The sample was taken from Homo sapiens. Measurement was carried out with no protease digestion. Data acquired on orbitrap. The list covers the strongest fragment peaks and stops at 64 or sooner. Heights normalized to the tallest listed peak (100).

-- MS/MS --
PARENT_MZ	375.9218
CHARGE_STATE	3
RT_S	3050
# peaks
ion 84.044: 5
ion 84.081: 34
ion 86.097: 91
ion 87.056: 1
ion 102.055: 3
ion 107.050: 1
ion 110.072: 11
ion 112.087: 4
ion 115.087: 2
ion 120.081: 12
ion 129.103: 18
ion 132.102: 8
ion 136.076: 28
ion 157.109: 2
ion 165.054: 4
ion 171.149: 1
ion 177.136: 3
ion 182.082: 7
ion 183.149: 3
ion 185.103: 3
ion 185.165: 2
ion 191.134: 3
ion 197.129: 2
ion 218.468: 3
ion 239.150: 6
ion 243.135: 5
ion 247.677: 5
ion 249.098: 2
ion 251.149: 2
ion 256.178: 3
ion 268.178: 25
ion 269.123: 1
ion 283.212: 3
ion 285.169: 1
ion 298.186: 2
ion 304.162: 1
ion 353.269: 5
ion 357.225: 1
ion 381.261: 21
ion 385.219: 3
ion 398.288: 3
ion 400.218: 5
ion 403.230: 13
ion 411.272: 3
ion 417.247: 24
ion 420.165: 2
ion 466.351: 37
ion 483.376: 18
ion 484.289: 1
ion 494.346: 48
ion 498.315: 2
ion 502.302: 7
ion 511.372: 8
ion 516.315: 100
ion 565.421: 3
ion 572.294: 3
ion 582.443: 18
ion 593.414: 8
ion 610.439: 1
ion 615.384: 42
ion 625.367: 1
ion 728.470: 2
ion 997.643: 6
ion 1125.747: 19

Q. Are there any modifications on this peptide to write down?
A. Nope.

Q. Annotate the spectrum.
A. y1 +L at 132.10, y3 +RE at 417.25, y4 +V at 516.32, y5 +V at 615.38, y6 +L at 728.47, y8 +RL at 997.64, b3 +KRL at 398.29, b4 +L at 511.37, b5 +V at 610.44, y2-18 at 243.14, y3-17 at 400.22, b2-17 at 268.18, b3-17 at 381.26, b3-17^2 at 191.13, b4-17 at 494.35, b4-17^2 at 247.68, b5-17 at 593.41, a4 at 483.38, a5 at 582.44, precursor at 1125.75, VR internal at 256.18, VRE internal at 385.22, VVRE internal at 484.29, imm(E-18) at 84.04, imm(K-17) at 84.08, imm(L/I) at 86.10, imm(E) at 102.06, imm(R-17) at 112.09

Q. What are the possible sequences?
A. {"KRLLVVREL": 0.99}

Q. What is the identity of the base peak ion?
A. m/z: 516.315 | Ion: y4 | Description: the last 4 residues (VREL), charge 1+

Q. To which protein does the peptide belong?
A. Elongator complex protein 1 (ELP1, O95163), residues 1136 to 1144.

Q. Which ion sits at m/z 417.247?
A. The signal at m/z 417.247 corresponds to y3, namely the last 3 residues (REL), charge 1+.

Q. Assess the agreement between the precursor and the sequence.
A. With a calculated m/z of 375.9204, the error comes to +3.7 ppm.